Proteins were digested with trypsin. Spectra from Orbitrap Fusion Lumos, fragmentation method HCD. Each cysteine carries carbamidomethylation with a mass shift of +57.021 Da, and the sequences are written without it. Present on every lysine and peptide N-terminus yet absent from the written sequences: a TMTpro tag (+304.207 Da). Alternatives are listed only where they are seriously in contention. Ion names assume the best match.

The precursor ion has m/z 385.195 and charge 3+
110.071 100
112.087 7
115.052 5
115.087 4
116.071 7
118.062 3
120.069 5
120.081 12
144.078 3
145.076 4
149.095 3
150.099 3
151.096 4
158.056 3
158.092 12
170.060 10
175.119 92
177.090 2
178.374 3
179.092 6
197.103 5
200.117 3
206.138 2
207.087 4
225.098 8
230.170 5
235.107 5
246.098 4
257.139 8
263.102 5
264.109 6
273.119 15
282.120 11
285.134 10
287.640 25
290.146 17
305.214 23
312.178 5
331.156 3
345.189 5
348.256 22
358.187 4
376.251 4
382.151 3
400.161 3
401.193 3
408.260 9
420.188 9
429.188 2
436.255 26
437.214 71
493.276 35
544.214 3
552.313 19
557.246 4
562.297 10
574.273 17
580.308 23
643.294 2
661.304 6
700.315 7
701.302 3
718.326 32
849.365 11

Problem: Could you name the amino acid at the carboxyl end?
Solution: R = arginine.

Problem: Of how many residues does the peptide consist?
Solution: The peptide is 7 residues long.

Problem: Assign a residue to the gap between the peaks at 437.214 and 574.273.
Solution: For a gap of 137.059, the match is histidine (H), with residue mass 137.059.

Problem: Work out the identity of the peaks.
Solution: 175.119 (y1), 290.146 (y2), 437.214 (y3), 574.273 (y4), 287.640 (y4++), 661.304 (y5), 331.156 (y5++), 718.326 (y6), 436.255 (b1), 493.276 (b2), 580.308 (b3), 158.092 (y1-NH3), 273.119 (y2-NH3), 420.188 (y3-NH3), 557.246 (y4-NH3), 643.294 (y5-H2O), 700.315 (y6-H2O), 701.302 (y6-NH3), 562.297 (b3-H2O), 408.260 (a1), 552.313 (a3), 197.103 (int(SH-CO)), 207.087 (int(SH-H2O)), 225.098 (int(SH)), 235.107 (int(FD-CO)), 257.139 (int(HF-CO)), 263.102 (int(FD)), 264.109 (int(GSH-H2O)), 282.120 (int(GSH)), 285.134 (int(HF)), 400.161 (int(HFD)), 429.188 (int(GSHF)), 110.071 (immonium H), 112.087 (immonium R-NH3), 120.081 (immonium F), 305.214 (cleaved tag)

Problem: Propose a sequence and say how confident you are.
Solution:
1. MGSHFDR [high]

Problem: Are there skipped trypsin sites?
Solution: There are none.

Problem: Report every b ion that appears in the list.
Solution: b1, b2 and b3.

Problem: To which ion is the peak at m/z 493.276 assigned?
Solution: The signal at m/z 493.276 is annotated b2: the first 2 residues (MG), charge 1+.